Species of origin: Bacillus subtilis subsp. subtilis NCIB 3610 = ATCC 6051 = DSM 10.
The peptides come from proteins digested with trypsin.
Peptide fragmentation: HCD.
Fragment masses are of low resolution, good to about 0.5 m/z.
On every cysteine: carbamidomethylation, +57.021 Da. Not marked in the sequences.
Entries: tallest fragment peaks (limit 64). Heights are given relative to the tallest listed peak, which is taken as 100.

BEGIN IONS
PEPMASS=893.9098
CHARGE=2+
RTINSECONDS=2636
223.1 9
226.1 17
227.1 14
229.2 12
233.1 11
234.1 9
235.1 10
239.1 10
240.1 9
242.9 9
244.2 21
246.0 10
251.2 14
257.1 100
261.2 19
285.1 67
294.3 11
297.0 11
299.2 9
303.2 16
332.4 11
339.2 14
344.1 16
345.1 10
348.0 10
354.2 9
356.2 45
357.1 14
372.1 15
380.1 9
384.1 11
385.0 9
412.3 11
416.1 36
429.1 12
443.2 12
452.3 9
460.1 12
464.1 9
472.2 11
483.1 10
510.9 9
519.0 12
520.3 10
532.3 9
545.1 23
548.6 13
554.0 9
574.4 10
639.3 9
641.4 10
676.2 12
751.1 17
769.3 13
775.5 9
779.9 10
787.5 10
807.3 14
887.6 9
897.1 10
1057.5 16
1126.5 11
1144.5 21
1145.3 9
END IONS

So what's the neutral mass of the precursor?
A neutral mass of 1785.805 Da follows from (m/z − 1.00728) × 2.

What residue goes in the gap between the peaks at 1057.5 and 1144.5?
Gap: 87.0 | Match: serine (S) | Residue mass: 87.0

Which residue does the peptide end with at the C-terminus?
Arginine, R.

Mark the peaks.
246.0: y2 +AR, 303.2: y3 +G, 416.1: y4 +L, 545.1: y5 +E, 676.2: y6 +M, 807.3: y7 +M, 1057.5: y9 +YS, 1144.5: y10 +S, 285.1: b4, 384.1: b5 +V, 1126.5: y10-H2O, 257.1: a4, 356.2: a5, 443.2: a6, 1145.3: y10 13C

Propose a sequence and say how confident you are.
{"GGGLVSGDSYSMMELGAR": "99%"}

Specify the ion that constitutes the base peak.
The signal at m/z 257.1 is annotated a4: the first 4 residues (GGGL), charge 1+, minus CO.